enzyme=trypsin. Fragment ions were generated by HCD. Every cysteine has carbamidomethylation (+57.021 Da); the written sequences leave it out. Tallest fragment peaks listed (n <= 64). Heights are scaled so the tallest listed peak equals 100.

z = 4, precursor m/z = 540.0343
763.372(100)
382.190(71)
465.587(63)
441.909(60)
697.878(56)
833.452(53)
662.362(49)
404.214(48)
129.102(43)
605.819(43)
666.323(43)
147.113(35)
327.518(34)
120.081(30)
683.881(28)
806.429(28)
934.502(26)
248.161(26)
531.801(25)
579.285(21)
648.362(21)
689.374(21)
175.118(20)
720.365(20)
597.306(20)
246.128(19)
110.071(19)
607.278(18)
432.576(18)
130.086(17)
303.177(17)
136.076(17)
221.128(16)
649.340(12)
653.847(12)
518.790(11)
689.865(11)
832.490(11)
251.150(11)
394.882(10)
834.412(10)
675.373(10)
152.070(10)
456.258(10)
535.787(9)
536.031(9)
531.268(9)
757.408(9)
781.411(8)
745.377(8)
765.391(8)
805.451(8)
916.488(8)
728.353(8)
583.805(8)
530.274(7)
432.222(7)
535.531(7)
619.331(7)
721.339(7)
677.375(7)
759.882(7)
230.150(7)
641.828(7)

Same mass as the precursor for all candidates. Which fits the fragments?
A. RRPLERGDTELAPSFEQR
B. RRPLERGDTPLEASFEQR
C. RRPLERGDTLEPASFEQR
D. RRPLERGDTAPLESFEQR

(A)

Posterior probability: 99%
Assigned peaks: 120.081 is immonium F | 175.118 is y1+ | 303.177 is y2+ | 327.518 is b8+++ | 382.190 is y6++ | 404.214 is b10+++ | 432.222 is y3+ | 441.909 is b11+++ | 456.258 is internal LERG | 465.587 is b12+++ | 535.531 is p-H2O++++ | 535.787 is p-H2O++++ isotope | 579.285 is y4+ | 597.306 is b10-NH3++ | 605.819 is b10++ | 653.847 is b11-NH3++ | 662.362 is b11++ | 666.323 is y5+ | 697.878 is b12++ | 763.372 is y6+ | 781.411 is b14-NH3++ | 834.412 is y7+